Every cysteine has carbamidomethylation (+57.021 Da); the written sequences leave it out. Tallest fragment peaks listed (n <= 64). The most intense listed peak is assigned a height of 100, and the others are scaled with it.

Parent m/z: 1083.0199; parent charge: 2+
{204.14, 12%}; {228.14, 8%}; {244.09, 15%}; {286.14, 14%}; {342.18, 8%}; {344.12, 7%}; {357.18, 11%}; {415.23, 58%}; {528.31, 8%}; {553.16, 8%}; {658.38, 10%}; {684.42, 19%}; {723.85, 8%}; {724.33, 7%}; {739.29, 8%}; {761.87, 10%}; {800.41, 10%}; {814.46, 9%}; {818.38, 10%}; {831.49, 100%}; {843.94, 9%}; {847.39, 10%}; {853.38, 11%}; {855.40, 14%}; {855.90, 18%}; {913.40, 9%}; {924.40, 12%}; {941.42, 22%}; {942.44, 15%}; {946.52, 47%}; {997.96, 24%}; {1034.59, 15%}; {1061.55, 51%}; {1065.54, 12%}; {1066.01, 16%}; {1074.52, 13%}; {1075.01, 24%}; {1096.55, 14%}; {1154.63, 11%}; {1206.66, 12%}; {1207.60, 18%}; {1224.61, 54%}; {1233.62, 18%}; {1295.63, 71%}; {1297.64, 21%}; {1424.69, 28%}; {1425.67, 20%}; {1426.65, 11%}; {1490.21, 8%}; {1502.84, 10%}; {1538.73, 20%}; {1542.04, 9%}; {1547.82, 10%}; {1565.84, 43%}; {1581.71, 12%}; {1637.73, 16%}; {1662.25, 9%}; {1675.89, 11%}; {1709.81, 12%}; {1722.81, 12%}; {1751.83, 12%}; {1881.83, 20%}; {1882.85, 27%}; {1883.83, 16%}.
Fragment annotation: 204.14 is y2 | 415.23 is y4 | 528.31 is y5 | 684.42 is y6 | 831.49 is y7 | 946.52 is y8 | 1061.55 is y9 | 1224.61 is y10 | 1295.63 is y11 | 1424.69 is y12 | 1538.73 is y13 | 1709.81 is y15 | 855.40 is y15²⁺ | 1881.83 is y17 | 997.96 is y18²⁺ | 941.42 is b10 | 1637.73 is b15 | 814.46 is y7-NH3 | 818.38 is y14-NH3²⁺ | 724.33 is b8-NH3 | 853.38 is b9-NH3 | 924.40 is b10-NH3 | 1074.52 is p-NH3²⁺ | 244.09 is int. NE | 286.14 is int. LGD | 344.12 is int. GDGN | 855.90 is y15²⁺ 13C | 1882.85 is y17 13C
Leading candidate: GLLGDGNNEAYDDFRLPNGK, almost certain, 99%
Modified residues: none; Calculated monoisotopic mass: 2164.0185 Da; Precursor neutral mass: 2164.025 Da

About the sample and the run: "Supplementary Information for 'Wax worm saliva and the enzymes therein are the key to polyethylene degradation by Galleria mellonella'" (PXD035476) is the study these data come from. Species of origin: Galleria mellonella. Experimental condition: material: saliva; time: larva; medium: beeswax. For digestion, trypsin was used. Note that the instrument was Q Exactive HF.